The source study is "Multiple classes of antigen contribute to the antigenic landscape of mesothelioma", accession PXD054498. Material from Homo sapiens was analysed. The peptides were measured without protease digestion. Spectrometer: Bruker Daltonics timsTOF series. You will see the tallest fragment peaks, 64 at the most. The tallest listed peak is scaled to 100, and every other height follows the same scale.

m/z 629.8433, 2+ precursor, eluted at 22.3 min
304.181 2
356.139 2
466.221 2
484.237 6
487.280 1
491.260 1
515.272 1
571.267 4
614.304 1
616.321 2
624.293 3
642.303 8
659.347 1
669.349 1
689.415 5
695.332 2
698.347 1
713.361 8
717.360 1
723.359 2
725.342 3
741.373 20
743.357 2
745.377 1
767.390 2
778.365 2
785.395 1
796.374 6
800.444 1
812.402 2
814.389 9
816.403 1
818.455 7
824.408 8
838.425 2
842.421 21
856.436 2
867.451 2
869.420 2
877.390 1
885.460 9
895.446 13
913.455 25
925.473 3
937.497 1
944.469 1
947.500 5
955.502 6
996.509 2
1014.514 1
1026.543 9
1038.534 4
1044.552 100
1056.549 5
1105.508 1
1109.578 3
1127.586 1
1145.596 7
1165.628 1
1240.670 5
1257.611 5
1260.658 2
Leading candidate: LTPEEKSAVTAL (99%)
Modifications: none; Molecular formula: C55H95N13O20; Monoisotopic mass: 1257.6816 Da; Error: -7.6 ppm; Bonds covered: 10 of 11; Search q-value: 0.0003; Protein match: Hemoglobin subunit beta (HBB, P68871); Residues: 4-15; Taxon: Homo sapiens; Observed mass: 1257.672 Da
Annotated peaks:
y3: 304.181
y7: 689.415
y8: 818.455
y9: 947.500
y10: 1044.552
y11: 1145.596
b7: 785.395
b8: 856.436
b9: 955.502
b10: 1056.549
b11: 1127.586
y8-H2O: 800.444
y10-H2O: 1026.543
b7-H2O: 767.390
b8-H2O: 838.425
b9-H2O: 937.497
b10-H2O: 1038.534
b11-H2O: 1109.578
int(PEE): 356.139
int(PEEK): 484.237
int(PEEKS): 571.267
int(PEEKSA): 642.303